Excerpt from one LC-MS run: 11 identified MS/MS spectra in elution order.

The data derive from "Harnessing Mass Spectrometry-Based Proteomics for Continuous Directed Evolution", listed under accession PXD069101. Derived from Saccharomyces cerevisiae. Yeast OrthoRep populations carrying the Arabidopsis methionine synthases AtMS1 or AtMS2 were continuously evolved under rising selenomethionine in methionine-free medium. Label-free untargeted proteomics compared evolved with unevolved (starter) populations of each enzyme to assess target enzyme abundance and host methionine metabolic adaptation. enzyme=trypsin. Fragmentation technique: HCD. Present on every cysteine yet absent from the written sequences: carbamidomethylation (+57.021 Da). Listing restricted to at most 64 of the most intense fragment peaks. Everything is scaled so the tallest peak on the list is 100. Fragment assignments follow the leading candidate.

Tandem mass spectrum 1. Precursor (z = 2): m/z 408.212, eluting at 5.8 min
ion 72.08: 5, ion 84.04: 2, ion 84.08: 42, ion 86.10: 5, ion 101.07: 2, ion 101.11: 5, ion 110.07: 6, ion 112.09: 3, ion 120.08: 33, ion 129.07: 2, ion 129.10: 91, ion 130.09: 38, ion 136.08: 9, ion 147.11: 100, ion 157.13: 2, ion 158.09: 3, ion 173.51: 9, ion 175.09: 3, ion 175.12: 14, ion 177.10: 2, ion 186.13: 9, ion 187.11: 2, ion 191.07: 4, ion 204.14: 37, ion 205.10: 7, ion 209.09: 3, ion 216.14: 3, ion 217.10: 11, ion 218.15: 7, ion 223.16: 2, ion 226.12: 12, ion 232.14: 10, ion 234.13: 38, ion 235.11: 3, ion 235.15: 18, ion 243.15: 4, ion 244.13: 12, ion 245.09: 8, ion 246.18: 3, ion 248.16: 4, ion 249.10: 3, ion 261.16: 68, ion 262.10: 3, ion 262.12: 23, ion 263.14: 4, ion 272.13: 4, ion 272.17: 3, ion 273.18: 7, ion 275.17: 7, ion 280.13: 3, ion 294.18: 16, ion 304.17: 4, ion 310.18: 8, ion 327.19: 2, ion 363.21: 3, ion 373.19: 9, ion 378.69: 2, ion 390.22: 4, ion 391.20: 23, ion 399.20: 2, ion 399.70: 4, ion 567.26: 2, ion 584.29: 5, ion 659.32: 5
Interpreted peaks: y1+ +R 175.12; y2+ +G 232.14; y6+ 659.32; b5+ 584.29; y1-NH3+ 158.09; b4-H2O++ 226.12; b5-NH3+ 567.26; parent-H2O++ 399.20; parent-NH3++ 399.70; immonium Q-NH3 84.04; immonium Q 101.07; immonium R-NH3 112.09
Candidate: RPSQDGR
Chance of being right: 0.90
Other possibilities: none close

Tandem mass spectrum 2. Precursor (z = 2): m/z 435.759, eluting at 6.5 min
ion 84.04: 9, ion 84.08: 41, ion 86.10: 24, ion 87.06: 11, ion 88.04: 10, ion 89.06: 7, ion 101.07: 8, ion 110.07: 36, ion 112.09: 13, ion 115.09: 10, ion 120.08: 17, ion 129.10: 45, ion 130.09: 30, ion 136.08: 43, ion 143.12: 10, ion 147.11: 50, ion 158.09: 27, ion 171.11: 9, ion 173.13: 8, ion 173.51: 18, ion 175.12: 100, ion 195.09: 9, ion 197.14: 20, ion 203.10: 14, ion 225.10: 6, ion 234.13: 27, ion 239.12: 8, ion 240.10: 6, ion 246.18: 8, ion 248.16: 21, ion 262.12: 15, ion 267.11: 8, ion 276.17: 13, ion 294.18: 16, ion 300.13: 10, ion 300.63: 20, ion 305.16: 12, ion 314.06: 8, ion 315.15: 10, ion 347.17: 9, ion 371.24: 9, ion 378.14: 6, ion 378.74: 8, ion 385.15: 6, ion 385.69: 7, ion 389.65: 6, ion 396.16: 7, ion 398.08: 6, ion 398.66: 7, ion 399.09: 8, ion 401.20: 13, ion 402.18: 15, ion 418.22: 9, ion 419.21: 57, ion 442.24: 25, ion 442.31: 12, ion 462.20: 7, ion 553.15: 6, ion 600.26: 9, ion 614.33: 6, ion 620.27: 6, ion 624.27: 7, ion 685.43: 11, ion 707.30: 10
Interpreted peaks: y1+ +K 147.11; y2+ +V 246.18; y4+ +PV 442.31; y6+ +DK 685.43; y7++ +A 378.74; y1-H2O+ 129.10; y1-NH3+ 130.09; a1+ 87.06; a2+ 158.09; immonium K-NH3 84.08; immonium D 88.04
Candidate: NADKPVVK
Chance of being right: 0.99
Other possibilities: none close

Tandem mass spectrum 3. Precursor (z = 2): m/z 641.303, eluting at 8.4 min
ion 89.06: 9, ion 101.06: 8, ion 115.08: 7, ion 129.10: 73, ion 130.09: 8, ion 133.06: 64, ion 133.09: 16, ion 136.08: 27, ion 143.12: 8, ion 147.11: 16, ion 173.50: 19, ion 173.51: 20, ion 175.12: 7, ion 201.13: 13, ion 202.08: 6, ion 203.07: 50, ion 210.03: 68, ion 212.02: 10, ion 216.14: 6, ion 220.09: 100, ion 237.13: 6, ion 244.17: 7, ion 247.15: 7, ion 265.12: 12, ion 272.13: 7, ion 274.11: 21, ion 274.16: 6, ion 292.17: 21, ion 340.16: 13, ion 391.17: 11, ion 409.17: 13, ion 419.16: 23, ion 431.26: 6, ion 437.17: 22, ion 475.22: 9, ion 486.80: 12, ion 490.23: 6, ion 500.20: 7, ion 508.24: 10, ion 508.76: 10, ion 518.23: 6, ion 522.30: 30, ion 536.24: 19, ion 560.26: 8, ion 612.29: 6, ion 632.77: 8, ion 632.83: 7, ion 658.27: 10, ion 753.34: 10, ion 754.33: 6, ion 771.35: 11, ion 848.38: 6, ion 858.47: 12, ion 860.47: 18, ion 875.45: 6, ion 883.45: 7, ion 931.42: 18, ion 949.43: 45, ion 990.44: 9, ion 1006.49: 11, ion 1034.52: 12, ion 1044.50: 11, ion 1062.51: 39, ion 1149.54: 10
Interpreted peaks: y1+ +N 133.06; y2+ +S 220.09; y9+ 990.44; b2+ +KY 292.17; b7+ 848.38; b8+ +T 949.43; b8++ 475.22; b9+ +I 1062.51; b10+ +S 1149.54; y2-H2O+ 202.08; y2-NH3+ 203.07; b2-H2O+ 274.16; b8-H2O+ 931.42; b9-H2O+ 1044.50; a9+ 1034.52; int(PNQ) 340.16; int(PNQC) 500.20; int(PNQCGT) 658.27; immonium Y 136.08
Candidate: KYPNQCGTISN
Chance of being right: 0.99
Other possibilities: none close

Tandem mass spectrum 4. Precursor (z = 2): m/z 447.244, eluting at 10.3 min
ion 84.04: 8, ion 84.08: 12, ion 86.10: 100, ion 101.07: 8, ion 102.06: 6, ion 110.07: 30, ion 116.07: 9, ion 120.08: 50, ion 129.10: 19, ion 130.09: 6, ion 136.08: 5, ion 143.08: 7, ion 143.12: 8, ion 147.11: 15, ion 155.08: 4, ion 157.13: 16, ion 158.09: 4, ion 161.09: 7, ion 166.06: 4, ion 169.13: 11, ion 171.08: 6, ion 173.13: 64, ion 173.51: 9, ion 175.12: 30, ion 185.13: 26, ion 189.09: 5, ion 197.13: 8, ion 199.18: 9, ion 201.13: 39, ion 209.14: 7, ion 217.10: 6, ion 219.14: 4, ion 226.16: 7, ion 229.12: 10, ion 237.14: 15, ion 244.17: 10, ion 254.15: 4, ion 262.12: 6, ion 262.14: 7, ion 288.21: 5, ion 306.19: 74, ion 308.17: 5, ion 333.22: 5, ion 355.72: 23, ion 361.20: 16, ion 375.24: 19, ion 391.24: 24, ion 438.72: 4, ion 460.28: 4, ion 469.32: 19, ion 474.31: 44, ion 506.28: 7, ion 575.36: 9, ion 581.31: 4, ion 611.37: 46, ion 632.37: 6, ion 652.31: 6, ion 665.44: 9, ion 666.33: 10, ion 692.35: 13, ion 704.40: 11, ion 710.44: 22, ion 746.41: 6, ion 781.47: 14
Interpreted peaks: y1+ +K 147.11; y2+ +D 262.14; y4+ +VV 460.28; y6+ +AT 632.37; y7+ +N 746.41; b2+ +FN 262.12; y1-H2O+ 129.10; y1-NH3+ 130.09; y6-NH3++ 308.17; immonium K-NH3 84.08; immonium F 120.08
Candidate: FNATVVDK
Chance of being right: 0.90
Other possibilities: none close

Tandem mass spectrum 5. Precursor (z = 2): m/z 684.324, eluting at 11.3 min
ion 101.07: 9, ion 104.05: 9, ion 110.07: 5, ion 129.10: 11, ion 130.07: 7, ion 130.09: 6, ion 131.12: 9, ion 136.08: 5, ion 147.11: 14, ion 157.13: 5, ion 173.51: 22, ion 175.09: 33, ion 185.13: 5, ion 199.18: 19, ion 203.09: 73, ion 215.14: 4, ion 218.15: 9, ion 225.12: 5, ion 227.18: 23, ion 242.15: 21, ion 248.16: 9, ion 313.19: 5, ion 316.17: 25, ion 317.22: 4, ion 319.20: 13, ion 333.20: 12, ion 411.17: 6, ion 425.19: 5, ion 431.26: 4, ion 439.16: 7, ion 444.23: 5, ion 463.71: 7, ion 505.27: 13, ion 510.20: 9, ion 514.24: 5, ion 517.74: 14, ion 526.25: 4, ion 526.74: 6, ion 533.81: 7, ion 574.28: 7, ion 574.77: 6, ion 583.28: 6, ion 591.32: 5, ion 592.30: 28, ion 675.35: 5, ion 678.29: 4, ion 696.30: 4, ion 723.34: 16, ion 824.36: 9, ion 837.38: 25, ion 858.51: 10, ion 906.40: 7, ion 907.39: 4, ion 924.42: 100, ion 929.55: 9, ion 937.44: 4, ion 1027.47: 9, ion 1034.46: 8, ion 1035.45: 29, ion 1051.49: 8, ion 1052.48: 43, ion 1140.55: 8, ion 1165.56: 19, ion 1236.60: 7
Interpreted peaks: y1+ +K 147.11; y2+ +T 248.16; y3+ +A 319.20; y5+ +GE 505.27; y6+ +S 592.30; y7+ +M 723.34; y8+ +N 837.38; y9+ +S 924.42; y10+ +Q 1052.48; y10++ 526.74; y11+ +L 1165.56; y11++ 583.28; y12+ +A 1236.60; b2+ +MA 203.09; b3+ +L 316.17; b4+ +Q 444.23; y1-H2O+ 129.10; y1-NH3+ 130.09; y9-H2O+ 906.40; y9-NH3+ 907.39; y10-H2O+ 1034.46; y10-NH3+ 1035.45; y10-H2O++ 517.74; y11-NH3++ 574.77; b5-NH3+ 514.24; a2+ 175.09; int(AL-CO) 157.13; int(AL) 185.13; int(LQ) 242.15; int(ALQ) 313.19; immonium Q 101.07; immonium M 104.05
Candidate: MALQSNMSGEATK
Chance of being right: 0.99
Other possibilities: none close

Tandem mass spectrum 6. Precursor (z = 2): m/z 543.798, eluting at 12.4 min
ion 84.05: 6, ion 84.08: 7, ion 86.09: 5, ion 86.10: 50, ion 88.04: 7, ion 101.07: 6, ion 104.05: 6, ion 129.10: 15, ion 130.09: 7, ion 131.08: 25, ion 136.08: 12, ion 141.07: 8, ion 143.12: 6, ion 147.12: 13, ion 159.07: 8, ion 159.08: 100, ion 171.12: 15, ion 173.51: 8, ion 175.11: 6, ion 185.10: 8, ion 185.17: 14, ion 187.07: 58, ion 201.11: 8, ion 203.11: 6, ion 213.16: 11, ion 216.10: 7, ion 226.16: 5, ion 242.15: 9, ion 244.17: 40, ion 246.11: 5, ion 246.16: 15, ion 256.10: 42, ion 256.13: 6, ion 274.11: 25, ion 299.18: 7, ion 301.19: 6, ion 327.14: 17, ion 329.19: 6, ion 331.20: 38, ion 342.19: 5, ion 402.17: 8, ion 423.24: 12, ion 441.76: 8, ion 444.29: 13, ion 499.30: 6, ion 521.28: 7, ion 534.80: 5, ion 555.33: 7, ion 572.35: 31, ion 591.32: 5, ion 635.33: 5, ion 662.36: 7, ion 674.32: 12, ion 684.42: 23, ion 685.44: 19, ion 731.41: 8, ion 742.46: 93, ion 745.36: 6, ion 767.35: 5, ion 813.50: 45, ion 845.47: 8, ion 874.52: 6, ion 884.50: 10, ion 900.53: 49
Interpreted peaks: y1+ +K 147.12; y2+ +P 244.17; y5+ +LNT 572.35; y6+ +I 685.44; y7+ +G 742.46; b4+ 402.17; y1-H2O+ 129.10; y1-NH3+ 130.09; y2-H2O+ 226.16; y5-NH3+ 555.33; b3-H2O+ 327.14; parent-H2O++ 534.80; int(QGI) 299.18; int(LNT) 329.19; immonium E-H2O 84.05; immonium K-NH3 84.08; immonium L/I 86.10; immonium Q 101.07
Candidate: SEQGILNTPK
Chance of being right: 0.99
Other possibilities: none close
Probable co-eluting peptide: IGAPLNPNYK/2 at m/z 543.80, with b2+ 171.12; b3+ 242.15; y4+ 521.28; y5+ 635.33; y7+ 845.47

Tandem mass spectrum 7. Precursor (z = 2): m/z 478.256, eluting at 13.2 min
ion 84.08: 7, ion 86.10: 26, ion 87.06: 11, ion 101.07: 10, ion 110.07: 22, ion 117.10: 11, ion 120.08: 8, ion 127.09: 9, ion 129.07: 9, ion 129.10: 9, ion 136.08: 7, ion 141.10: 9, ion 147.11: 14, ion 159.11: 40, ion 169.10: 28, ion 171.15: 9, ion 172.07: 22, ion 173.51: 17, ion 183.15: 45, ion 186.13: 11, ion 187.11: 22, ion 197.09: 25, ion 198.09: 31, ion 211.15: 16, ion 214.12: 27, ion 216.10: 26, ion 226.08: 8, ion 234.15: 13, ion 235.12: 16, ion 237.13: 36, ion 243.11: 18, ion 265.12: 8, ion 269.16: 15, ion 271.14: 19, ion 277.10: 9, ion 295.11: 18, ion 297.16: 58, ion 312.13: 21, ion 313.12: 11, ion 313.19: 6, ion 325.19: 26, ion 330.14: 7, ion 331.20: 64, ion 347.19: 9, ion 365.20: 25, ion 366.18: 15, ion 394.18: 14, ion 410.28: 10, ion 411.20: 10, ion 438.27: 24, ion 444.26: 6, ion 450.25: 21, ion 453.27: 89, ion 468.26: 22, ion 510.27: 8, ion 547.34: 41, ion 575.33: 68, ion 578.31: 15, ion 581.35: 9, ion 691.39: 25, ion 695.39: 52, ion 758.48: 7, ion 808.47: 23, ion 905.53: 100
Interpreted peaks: y3+ +QFR 450.25; y4+ +Q 578.31; y5+ +I 691.39; b2+ +TY 265.12; a2+ 237.13; immonium L/I 86.10; immonium Q 101.07; immonium F 120.08; immonium Y 136.08
Candidate: TYIQQFR
Chance of being right: 0.90
Other possibilities: none close

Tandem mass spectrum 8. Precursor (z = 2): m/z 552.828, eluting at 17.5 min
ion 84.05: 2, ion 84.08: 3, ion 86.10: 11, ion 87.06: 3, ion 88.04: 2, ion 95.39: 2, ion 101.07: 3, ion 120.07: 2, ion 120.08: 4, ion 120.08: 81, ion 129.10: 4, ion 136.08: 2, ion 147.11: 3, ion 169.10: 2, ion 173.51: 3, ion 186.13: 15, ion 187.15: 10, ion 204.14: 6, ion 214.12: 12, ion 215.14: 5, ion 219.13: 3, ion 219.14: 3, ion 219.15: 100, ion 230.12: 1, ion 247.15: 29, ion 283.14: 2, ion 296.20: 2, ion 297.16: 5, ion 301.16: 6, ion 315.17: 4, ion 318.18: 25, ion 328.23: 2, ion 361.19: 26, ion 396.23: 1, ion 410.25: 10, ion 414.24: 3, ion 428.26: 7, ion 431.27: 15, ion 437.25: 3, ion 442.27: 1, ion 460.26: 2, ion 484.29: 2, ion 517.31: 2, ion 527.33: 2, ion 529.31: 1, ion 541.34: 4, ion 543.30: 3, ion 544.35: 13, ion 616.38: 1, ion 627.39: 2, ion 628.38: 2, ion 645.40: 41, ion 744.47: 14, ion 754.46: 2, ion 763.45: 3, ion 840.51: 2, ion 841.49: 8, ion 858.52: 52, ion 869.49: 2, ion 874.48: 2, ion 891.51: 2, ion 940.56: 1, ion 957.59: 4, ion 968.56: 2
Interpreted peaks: y1+ +K 147.11; y2+ +G 204.14; y3+ +N 318.18; y4+ +I 431.27; y5+ +L 544.35; y6+ +T 645.40; y7+ +V 744.47; y8+ +N 858.52; y9+ +V 957.59; b2+ +FV 247.15; b3+ +N 361.19; b4+ +V 460.26; y1-H2O+ 129.10; y2-H2O+ 186.13; y3-NH3+ 301.16; y4-NH3+ 414.24; y5-NH3+ 527.33; y6-H2O+ 627.39; y6-NH3+ 628.38; y8-H2O+ 840.51; y8-NH3+ 841.49; y9-NH3+ 940.56; b5-H2O+ 543.30; a2+ 219.15; int(TL-CO) 187.15; int(VN) 214.12; int(TL) 215.14; int(NVT-H2O) 297.16; int(NVT) 315.17; int(TLI) 328.23; int(NVTL) 428.26; int(TLIN) 442.27; immonium K-NH3 84.08; immonium L/I 86.10; immonium N 87.06; immonium F 120.08
Candidate: FVNVTLINGK
Chance of being right: 0.99
Other possibilities: none close

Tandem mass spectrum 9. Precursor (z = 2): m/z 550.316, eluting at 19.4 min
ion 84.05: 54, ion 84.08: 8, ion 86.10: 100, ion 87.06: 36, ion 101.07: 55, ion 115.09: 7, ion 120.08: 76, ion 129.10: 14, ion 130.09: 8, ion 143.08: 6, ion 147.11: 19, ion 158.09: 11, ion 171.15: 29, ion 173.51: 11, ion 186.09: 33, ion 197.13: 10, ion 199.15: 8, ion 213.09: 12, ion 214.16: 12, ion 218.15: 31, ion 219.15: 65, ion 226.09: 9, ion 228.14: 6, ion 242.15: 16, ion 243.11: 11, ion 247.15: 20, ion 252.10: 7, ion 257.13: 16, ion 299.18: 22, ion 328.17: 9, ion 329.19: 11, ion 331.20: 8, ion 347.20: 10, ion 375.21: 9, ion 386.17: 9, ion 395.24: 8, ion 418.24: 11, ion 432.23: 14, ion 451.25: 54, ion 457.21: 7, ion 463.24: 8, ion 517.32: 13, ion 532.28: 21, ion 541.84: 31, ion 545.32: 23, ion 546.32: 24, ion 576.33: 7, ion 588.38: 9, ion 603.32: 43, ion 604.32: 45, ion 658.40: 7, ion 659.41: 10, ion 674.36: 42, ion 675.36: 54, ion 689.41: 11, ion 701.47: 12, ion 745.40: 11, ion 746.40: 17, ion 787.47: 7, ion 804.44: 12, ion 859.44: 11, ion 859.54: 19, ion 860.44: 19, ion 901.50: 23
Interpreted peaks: y1+ +K 147.11; y4+ +CVG 463.24; y5+ +L 576.33; y6+ +I 689.41; y7+ +D 804.44; y8+ +P 901.50; y8++ 451.25; b2+ +VV 199.15; y1-H2O+ 129.10; y1-NH3+ 130.09; a2+ 171.15; immonium K-NH3 84.08; immonium L/I 86.10
Candidate: VVPDILCVGK
Chance of being right: 0.99
Other possibilities: none close
Probable co-eluting peptide: QLSALNITIK/2 at m/z 550.84, with b2+ 242.15; b3+ 329.19; y5+ 588.38; y6+ 701.47; y8+ 859.54

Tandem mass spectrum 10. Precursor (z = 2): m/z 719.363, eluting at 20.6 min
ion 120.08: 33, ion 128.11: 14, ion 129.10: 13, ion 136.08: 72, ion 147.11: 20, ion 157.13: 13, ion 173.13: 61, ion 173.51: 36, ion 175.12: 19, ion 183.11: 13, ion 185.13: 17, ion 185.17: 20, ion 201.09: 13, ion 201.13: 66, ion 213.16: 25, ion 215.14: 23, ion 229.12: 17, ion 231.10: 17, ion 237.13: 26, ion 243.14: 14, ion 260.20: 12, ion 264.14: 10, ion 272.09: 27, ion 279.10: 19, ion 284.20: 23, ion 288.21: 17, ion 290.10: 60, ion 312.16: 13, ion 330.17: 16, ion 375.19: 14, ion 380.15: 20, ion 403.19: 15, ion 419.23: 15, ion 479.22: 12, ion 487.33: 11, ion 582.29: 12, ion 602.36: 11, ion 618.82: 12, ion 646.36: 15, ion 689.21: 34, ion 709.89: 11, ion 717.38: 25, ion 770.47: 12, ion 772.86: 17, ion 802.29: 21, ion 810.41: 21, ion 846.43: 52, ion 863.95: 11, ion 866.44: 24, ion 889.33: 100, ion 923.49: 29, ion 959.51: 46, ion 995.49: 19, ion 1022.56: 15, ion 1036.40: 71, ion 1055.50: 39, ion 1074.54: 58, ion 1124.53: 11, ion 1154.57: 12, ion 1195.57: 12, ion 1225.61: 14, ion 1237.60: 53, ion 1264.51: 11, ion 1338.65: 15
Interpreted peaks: y1+ +K 147.11; y2+ +L 260.20; y4+ +NL 487.33; y5+ +D 602.36; y6+ +D 717.38; y7+ +E 846.43; y8+ +L 959.51; y9+ +D 1074.54; y10+ +Y 1237.60; y11+ +T 1338.65; b2+ +VT 201.13; b4+ +YD 479.22; y1-H2O+ 129.10; b2-H2O+ 183.11; a2+ 173.13; int(TYD) 380.15; immonium Y 136.08
Candidate: VTYDLEDDNLLK
Chance of being right: 0.99
Other possibilities: none close

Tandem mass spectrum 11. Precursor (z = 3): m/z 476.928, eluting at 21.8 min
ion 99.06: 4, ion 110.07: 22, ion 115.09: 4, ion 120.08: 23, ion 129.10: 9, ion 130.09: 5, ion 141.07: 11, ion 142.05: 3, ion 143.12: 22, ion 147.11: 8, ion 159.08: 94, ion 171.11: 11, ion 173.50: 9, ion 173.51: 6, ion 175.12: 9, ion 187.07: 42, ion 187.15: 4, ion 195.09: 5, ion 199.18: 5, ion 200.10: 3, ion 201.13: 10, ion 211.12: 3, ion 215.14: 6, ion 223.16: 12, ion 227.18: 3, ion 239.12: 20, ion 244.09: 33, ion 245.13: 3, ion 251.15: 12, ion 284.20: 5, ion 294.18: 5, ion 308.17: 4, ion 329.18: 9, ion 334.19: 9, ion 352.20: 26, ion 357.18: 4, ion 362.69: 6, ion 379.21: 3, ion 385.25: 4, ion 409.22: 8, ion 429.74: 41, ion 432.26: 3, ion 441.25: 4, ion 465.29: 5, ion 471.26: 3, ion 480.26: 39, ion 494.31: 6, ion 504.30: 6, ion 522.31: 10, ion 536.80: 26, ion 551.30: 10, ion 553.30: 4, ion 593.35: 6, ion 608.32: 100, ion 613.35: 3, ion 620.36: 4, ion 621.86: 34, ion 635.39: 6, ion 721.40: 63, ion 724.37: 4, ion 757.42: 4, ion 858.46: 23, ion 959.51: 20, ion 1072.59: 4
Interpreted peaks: y1+ +R 175.12; y3+ +FS 409.22; y4+ +A 480.26; y5+ +A 551.30; y6+ +G 608.32; y7+ +I 721.40; y8+ +H 858.46; y8++ 429.74; y9+ +T 959.51; y10+ +I 1072.59; y10++ 536.80; y11++ +I 593.35; y12++ +G 621.86; b2+ +DA 187.07; b3+ +G 244.09; b4+ +I 357.18; y2-NH3+ 245.13; y7-H2O++ 352.20; b6-H2O+ 553.30; a2+ 159.08; a4+ 329.18; parent-NH3+++ 471.26; int(GI-CO) 143.12; int(GI) 171.11; int(IT-CO) 187.15; int(II-CO) 199.18; int(GAA) 200.10; int(TH-CO) 211.12; int(IT) 215.14; int(HI-CO) 223.16; int(II) 227.18; int(TH) 239.12; int(HI) 251.15; int(GII) 284.20; int(HIG) 308.17; int(HIGA) 379.21; int(GIIT) 385.25; int(IITH) 465.29; immonium H 110.07; immonium F 120.08
Candidate: DAGIITHIGAAFSR
Chance of being right: 0.99
Other possibilities: none close